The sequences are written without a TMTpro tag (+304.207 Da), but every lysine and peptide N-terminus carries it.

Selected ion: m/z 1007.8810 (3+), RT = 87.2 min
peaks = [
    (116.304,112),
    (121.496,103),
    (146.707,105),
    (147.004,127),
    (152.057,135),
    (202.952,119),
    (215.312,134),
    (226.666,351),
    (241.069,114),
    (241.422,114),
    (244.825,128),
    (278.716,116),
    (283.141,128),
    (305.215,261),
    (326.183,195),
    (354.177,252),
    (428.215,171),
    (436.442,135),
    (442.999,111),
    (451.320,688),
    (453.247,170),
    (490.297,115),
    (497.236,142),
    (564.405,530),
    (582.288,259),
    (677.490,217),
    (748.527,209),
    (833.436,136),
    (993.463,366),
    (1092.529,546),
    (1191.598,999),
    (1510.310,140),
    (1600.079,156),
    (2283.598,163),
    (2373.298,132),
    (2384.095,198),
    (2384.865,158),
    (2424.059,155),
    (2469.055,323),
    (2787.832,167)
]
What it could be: {"NAIDDGCVVPGAGAVEVAMAEALIK": 0.90}
Formula: C119[13C]14H223N29[15N]4O41S2 | Theoretical neutral mass: 3020.6172 Da | Precursor mass error: +1.3 ppm | Intensity explained: 52% | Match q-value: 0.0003 | Protein match: T-complex protein 1 subunit zeta (CCT6A, P40227) | Position in protein: 400-424 | Neutral mass: 3020.621 Da | Order not shown by the fragments: N1-A2, I3-D5, G6-C7, P10-E21
What each peak is: 1191.60: b9, 451.32: y1, 1092.53: b8, 564.41: y2, 993.46: b7, 305.22: tag ion, 354.18: int(PGAGA), 677.49: y3, 748.53: y4, 453.25: int(PGAGAV), 833.44: b5, 283.14: int(PGAG), 490.30: b2

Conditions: Sample origin: Homo sapiens. The sample: strain: LNCaP; material: nuclear lysate. The protease here was trypsin. Acquired on Orbitrap Exploris 480 with HCD.